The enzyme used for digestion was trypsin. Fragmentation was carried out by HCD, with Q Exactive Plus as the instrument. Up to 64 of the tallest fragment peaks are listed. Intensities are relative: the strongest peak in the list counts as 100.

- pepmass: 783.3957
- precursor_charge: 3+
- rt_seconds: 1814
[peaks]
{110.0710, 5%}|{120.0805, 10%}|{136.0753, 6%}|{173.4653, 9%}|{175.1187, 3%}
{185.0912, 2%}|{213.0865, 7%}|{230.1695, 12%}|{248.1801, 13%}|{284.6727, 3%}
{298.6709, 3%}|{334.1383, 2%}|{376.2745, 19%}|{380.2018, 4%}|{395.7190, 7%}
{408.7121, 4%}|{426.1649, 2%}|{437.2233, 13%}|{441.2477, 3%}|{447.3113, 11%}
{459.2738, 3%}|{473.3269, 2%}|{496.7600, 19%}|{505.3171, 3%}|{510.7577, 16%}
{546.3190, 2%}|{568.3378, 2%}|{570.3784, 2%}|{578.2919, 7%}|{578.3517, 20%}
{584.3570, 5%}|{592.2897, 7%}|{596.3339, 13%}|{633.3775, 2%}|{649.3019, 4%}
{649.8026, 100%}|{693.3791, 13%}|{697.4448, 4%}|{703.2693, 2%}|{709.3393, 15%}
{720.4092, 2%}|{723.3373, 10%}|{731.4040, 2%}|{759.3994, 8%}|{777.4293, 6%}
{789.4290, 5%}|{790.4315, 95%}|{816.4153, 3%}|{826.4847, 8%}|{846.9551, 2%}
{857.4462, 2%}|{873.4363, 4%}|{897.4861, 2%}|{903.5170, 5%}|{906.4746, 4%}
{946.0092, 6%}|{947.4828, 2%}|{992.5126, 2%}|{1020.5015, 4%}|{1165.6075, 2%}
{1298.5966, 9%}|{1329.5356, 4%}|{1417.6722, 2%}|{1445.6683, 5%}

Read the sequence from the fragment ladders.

Precursor m/z 783.3957, charge 3+, neutral mass 2347.165 Da.

The y-ion series, read from the C-terminus, with a start of 19.018 (water plus a proton):
y1 376.2745: +357.2567 = K(+229.16)
y2 447.3113: +71.0368 = A
y3 578.3517: +131.0404 = M
y4 693.3791: +115.0274 = D
y5 790.4315: +97.0524 = P
y6 903.5170: +113.0855 = L/I
y8 1165.6075: +262.0905 = tentatively D + F, or M + M, order unknown
The gap from the last y ion to the whole peptide (MH+) is 1182.57, which corresponds to a gap (residues unknown)

b series, N-terminal residue first, counted from a proton (1.007):
b2 459.2738: +458.2665 = tentatively Q + T, after taking off the terminal +229.16, order unknown
b3 596.3339: +137.0601 = H
b4 759.3994: +163.0655 = Y
b5 816.4153: +57.0159 = G
b6 873.4363: +57.0210 = G
b7 1020.5015: +147.0652 = F
b9 1298.5966: +278.0951 = tentatively D + Y, or F + M, or M + M(+15.99), order unknown
b10 1445.6683: +147.0717 = F

The complement of y 1165.6075 lies 163.07 from b 1020.5015: Y
The complement of y 1165.6075 lies 115.02 from b 1298.5966: D

These singly charged ions give only part of the sequence: (458.2665 Da)HYGGFYDFLPDMAK[TMT6plex]. I and L are not distinguished.

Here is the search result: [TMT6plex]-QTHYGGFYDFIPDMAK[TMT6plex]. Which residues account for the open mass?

- [TMT6plex]-QT: calculated 458.269, observed 458.2665
Its calculated mass is 2347.171 Da, and the precursor gives 2347.165.

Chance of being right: 0.99
Annotated peaks:
649.80	b9 2+
790.43	y5
578.35	y3
376.27	y1
510.76	b7 2+
437.22	b6 2+
693.38	y4
596.33	b3
230.17	cleaved tag
447.31	y2
723.34	b10 2+
120.08	imm F
1298.60	b9
759.40	b4
395.72	y5 2+
592.29	b8 2+
213.09	PD internal
136.08	imm Y
1445.67	b10
903.52	y6
110.07	imm H
408.71	b5 2+
380.20	b4 2+
873.44	b6
1020.50	b7
459.27	b2
298.67	b3 2+
816.42	b5
992.51	a7
426.16	FYD internal
731.40	a4
568.34	a3
1417.67	a10
1165.61	y8
185.09	PD-CO internal